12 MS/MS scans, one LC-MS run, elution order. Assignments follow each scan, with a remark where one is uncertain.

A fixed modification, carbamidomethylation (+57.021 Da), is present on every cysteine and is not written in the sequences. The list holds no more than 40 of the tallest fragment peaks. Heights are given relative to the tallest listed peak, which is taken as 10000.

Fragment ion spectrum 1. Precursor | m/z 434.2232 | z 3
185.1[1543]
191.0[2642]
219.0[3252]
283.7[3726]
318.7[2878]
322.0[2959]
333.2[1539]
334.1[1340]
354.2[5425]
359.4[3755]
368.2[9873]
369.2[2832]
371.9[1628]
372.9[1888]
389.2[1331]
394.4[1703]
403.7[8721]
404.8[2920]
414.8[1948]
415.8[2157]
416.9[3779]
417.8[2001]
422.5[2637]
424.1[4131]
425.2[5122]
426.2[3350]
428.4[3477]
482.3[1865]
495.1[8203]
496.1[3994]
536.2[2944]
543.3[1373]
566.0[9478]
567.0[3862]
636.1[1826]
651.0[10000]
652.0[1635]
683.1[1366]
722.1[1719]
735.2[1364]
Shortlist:
1) SKYEQVAGQYK 95%
Precursor neutral mass: 1299.648 Da | Residues whose order the peaks leave open: S1-K2, Y3-Q5, G8-K11
Explained peaks:
  368.2 b_6^2+
  566.0 y_5
  403.7 b_7^2+
  495.1 y_4
  567.0 y_5 13C
  283.7 y_5^2+
  428.4 precursor-18^3+
  318.7 b_5^2+
  636.1 b_5
  333.2 y_6^2+
  543.3 y_9^2+
  735.2 b_6

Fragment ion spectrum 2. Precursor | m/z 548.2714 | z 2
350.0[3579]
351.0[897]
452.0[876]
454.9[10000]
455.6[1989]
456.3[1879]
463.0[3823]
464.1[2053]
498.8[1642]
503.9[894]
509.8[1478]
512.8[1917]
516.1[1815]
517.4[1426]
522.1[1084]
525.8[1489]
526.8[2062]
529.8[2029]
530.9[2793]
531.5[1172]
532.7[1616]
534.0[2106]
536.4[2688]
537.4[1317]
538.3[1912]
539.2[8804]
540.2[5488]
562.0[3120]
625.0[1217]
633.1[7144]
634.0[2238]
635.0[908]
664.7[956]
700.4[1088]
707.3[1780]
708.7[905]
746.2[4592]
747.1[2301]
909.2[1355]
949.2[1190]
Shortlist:
1) DAYLANEATK 95%
Precursor neutral mass: 1094.528 Da | Residues whose order the peaks leave open: D1-A2, N6-T9
Explained peaks:
  454.9 y_8^2+
  539.2 precursor-18^2+
  633.1 y_6
  746.2 y_7
  463.0 b_4
  350.0 b_3
  562.0 y_5
  747.1 y_7 13C
  634.0 y_6 13C
  534.0 b_5
  516.1 b_5-18
  909.2 y_8
  949.2 b_9
  351.0 b_3 13C

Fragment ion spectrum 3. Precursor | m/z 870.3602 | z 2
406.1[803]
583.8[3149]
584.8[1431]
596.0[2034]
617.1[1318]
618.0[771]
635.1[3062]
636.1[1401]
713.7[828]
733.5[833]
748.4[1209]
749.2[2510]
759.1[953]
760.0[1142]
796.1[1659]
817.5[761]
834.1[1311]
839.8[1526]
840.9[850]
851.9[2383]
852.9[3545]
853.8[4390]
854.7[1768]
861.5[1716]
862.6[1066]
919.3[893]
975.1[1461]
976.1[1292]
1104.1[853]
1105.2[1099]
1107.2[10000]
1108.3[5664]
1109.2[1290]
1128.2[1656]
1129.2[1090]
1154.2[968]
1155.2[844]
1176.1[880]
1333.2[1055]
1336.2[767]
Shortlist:
1) NEYGTAESEYGSGYGR 90%
Precursor neutral mass: 1738.706 Da | Residues whose order the peaks leave open: N1-Y3, G4-A6, S8-E9, G11-R16
Explained peaks:
  596.0 y_6
  975.1 y_9
  834.1 b_8-18
  1333.2 y_13
  759.1 y_7
  1104.1 y_10

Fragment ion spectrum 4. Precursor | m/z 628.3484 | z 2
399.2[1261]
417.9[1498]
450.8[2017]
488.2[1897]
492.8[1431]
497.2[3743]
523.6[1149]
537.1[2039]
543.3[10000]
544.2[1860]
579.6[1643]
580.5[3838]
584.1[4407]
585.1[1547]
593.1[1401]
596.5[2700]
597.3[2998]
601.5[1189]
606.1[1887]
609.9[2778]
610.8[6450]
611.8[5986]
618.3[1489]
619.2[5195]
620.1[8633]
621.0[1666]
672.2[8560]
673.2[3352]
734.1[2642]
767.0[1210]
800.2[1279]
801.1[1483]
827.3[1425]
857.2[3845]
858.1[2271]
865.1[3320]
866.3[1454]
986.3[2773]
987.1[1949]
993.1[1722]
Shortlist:
1) VAVEGQPESIVK 90%
Precursor neutral mass: 1254.682 Da | Residues whose order the peaks leave open: V1-A2, P7-K12
Explained peaks:
  543.3 y_10^2+
  620.1 precursor-17^2+
  672.2 y_6
  619.2 precursor-18^2+
  584.1 b_6
  857.2 y_8
  673.2 y_6 13C
  986.3 y_9
  858.1 y_8 13C
  987.1 y_9 13C
  585.1 b_6 13C
  800.2 y_7
  399.2 b_4

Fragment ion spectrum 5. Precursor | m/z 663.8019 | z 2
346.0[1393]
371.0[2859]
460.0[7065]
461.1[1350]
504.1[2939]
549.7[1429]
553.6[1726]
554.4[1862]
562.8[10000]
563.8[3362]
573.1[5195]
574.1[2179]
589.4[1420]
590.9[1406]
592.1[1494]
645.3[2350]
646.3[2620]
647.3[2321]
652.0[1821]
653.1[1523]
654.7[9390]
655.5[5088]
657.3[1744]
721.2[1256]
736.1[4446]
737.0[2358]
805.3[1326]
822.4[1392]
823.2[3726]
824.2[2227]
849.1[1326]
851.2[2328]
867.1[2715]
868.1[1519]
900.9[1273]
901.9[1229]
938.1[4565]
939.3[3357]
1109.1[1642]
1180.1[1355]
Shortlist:
1) DSWDSYLNQAK 99%
Precursor neutral mass: 1325.589 Da | Residues whose order the peaks leave open: D1-S2, A10-K11
Explained peaks:
  562.8 y_9^2+
  654.7 precursor-18^2+
  460.0 y_4
  573.1 y_5
  938.1 y_8
  736.1 y_6
  823.2 y_7
  939.3 y_8 13C
  504.1 b_4
  371.0 b_3-18
  867.1 b_7
  737.0 y_6 13C
  824.2 y_7 13C
  574.1 y_5 13C
  553.6 y_9-18^2+
  1109.1 b_9
  868.1 b_7 13C
  590.9 b_5
  346.0 y_3
  461.1 y_4 13C
  849.1 b_7-18

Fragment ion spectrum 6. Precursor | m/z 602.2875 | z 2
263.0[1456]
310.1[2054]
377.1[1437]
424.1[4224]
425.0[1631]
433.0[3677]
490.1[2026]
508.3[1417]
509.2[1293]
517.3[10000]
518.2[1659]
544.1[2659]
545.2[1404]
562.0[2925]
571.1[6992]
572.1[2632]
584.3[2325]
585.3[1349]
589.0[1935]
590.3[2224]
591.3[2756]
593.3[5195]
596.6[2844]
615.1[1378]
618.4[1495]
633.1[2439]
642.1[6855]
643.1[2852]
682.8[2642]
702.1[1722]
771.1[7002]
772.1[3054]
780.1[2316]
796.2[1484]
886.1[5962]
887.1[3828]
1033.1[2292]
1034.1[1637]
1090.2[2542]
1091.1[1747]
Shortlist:
1) LGFDEAFNYK 99%
Precursor neutral mass: 1202.560 Da | Residues whose order the peaks leave open: Y9-K10
Explained peaks:
  517.3 y_8^2+
  771.1 y_6
  571.1 y_4
  642.1 y_5
  886.1 y_7
  593.3 precursor-18^2+
  424.1 y_3
  887.1 y_7 13C
  433.0 b_4
  772.1 y_6 13C
  562.0 b_5
  643.1 y_5 13C
  544.1 b_5-18
  572.1 y_4 13C
  1090.2 y_9
  633.1 b_6
  780.1 b_7
  1033.1 y_8
  310.1 y_2
  1091.1 y_9 13C
  1034.1 y_8 13C
  425.0 y_3 13C
  615.1 b_6-18

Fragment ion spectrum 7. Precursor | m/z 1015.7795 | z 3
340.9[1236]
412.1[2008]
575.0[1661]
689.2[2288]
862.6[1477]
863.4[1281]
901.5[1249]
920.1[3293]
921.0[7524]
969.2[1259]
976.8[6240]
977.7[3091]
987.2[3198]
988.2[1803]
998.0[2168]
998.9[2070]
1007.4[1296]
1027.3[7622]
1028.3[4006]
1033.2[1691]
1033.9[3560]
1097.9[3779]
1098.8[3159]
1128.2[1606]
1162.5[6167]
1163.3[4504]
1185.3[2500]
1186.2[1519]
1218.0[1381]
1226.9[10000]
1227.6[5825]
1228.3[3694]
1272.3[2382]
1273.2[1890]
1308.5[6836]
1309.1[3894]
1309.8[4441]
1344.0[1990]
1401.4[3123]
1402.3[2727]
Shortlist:
1) ENDAYEEELLDYEEEEEKVPDSAATK 90%
Precursor neutral mass: 3044.317 Da | Residues whose order the peaks leave open: E1-N2, D11-V19, P20-K26
Explained peaks:
  1226.9 y_21^2+
  1308.5 y_22^2+
  976.8 y_17^2+
  1162.5 y_20^2+
  1097.9 y_19^2+
  1033.9 y_18^2+
  920.1 y_16^2+
  1401.4 y_24^2+
  689.2 y_7
  412.1 b_4-18
  1344.0 y_23^2+

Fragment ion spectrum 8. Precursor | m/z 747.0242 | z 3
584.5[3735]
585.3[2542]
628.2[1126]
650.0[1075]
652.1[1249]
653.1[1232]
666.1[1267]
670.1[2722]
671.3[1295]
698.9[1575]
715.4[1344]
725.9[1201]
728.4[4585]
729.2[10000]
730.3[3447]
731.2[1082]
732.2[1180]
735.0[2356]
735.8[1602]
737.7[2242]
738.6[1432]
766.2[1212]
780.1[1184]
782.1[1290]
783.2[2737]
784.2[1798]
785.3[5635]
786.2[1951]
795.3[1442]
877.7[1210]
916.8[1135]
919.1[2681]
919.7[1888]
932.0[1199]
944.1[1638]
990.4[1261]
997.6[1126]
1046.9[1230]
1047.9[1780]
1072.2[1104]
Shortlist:
1) LSDSPGLINSSPYEEGWM[+15.9949]IK 90%
Precursor neutral mass: 2238.051 Da | Residues whose order the peaks leave open: L1-S4, P5-L7, N9-E15, G16-W17, I19-K20
Explained peaks:
  729.2 y_12^2+
  785.3 y_13^2+
  919.1 y_16^2+
  795.3 b_15^2+
  990.4 b_18^2+
  916.8 b_17^2+

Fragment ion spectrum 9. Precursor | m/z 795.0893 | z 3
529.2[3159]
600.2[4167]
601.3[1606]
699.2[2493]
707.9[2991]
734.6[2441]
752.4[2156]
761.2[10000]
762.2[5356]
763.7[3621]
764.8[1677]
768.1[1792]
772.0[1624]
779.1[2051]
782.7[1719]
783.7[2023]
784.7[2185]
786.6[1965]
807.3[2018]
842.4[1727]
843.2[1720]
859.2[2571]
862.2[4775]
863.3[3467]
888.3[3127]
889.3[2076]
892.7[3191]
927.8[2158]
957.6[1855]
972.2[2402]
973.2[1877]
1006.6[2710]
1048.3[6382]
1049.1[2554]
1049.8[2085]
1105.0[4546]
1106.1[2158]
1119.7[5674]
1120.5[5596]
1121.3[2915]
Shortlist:
1) TYTQIAEETGLTNVYVAQLLR 90%
Precursor neutral mass: 2382.246 Da | Residues whose order the peaks leave open: T1-E7, E8-V14, Q18-L19
Explained peaks:
  761.2 b_14^2+
  1048.3 b_19^2+
  862.2 y_7
  1105.0 b_20^2+
  600.2 y_5
  892.7 b_16^2+
  529.2 y_4
  699.2 y_6
  927.8 b_17^2+
  752.4 b_14-18^2+
  807.3 b_7
  601.3 y_5 13C

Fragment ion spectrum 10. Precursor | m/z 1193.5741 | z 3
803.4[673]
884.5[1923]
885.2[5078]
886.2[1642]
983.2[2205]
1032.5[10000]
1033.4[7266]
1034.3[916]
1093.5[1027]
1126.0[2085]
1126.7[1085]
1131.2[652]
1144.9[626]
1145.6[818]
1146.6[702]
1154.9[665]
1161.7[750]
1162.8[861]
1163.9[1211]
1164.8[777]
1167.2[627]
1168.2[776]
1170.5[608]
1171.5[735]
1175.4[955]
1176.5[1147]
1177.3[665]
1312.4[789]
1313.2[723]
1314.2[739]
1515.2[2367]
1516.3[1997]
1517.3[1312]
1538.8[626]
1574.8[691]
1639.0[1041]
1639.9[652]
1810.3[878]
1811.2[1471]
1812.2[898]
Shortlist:
1) KLSGDDVGELHYQYYPVVPAEVVEQEMAEVGGA 60%
Precursor neutral mass: 3577.700 Da
Explained peaks:
  1032.5 b_18^2+
  885.2 b_15^2+
  983.2 b_17^2+
  1126.0 b_30^3+
  1163.9 b_32^3+
  1639.0 b_29^2+
  803.4 b_14^2+
  1538.8 b_27^2+

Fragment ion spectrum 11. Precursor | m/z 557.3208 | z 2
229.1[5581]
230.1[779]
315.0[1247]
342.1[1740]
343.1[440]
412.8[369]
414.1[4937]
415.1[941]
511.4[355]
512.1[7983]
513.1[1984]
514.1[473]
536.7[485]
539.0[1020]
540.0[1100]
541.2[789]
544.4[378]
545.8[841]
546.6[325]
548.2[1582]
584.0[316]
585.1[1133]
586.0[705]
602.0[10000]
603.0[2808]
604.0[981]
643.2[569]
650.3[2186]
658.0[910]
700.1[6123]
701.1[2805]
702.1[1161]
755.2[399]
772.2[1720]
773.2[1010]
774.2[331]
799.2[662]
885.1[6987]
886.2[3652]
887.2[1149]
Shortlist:
1) SNLVGMGIIPL 70%
2) SNLVGMGLIPL 25%
Precursor neutral mass: 1112.627 Da
Explained peaks, assuming the first:
  602.0 b_6
  512.1 y_5
  885.1 b_9
  700.1 y_7
  229.1 y_2
  414.1 b_4
  886.2 b_9 13C
  603.0 b_6 13C
  701.1 y_7 13C
  513.1 y_5 13C
  342.1 y_3
  772.2 b_8
  548.2 precursor-18^2+
  315.0 b_3
  585.1 b_6-17
  773.2 b_8 13C
  415.1 b_4 13C
  799.2 y_8
  643.2 y_6
  755.2 b_8-17
  584.0 b_6-18

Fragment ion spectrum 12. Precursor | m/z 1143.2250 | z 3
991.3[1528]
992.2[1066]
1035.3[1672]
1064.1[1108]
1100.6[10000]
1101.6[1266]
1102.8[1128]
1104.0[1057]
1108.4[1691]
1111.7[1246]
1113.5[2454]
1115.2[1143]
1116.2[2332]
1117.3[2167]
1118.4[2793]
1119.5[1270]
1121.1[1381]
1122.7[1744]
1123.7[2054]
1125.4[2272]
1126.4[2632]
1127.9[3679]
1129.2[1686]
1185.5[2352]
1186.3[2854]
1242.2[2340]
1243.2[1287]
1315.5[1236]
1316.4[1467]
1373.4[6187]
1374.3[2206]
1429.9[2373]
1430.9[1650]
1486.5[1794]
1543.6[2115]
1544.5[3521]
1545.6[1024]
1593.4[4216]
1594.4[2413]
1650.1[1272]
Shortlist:
1) NQVDLLDFIDWSGLECLNQSSNHSIPNALK 90%
Precursor neutral mass: 3426.653 Da | Residues whose order the peaks leave open: N1-Q2, V3-D4, S12-K30
Explained peaks:
  1373.4 y_24^2+
  1593.4 y_28^2+
  1127.9 y_20^2+
  1429.9 y_25^2+
  1185.5 y_21^2+
  1242.2 y_22^2+
  1486.5 y_26^2+
  1035.3 y_19^2+
  991.3 y_26^3+ or y_18^2+
  1315.5 y_23^2+

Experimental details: Untargeted LC-MS runs of samples labelled Opuntia (prickly pear cactus), in two groups coded E and EndoR that were acquired on different occasions. The proteins were cleaved with trypsin. Precursors were fragmented using CID. Fragments were measured at unit resolution, so match them within 0.5 m/z.